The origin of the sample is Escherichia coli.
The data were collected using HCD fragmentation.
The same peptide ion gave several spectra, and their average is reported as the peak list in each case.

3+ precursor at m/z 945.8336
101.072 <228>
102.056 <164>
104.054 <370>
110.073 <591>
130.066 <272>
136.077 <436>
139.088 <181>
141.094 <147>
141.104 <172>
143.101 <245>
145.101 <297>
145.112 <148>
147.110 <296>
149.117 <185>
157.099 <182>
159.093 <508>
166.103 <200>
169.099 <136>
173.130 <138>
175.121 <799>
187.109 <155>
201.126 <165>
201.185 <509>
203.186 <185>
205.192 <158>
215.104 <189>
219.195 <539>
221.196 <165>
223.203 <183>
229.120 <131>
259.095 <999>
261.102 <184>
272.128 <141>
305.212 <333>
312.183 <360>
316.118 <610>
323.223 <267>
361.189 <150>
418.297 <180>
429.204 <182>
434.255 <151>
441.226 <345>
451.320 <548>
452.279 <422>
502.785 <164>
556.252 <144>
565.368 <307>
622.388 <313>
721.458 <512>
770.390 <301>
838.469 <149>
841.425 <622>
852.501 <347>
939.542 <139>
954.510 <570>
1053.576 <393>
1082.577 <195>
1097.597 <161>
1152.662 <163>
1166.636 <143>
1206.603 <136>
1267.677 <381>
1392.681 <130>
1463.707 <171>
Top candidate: [+304.2054]-FIGVMSGTSLDGVDVVLATIDEHR - 0.99
Explained intensity: 49% | Order taken from the database: G7-T8, S9-V13, T19-I20
Peak labels:
175.121: y1
312.183: y2
441.226: y3
556.252: y4
770.390: y6
841.425: y7
954.510: y8
1053.576: y9
1152.662: y10
1267.677: y11
452.279: b1
565.368: b2
622.388: b3
721.458: b4
852.501: b5
939.542: b6
1097.597: b8
1166.636: b9-18
157.099: int. GV
173.130: int. SL-28
187.109: int. VD-28
201.126: int. SL
215.104: int. VD
229.120: int. LD
272.128: int. DGV
102.056: imm(E)
104.054: imm(M)
110.073: imm(H)
305.212: tag ion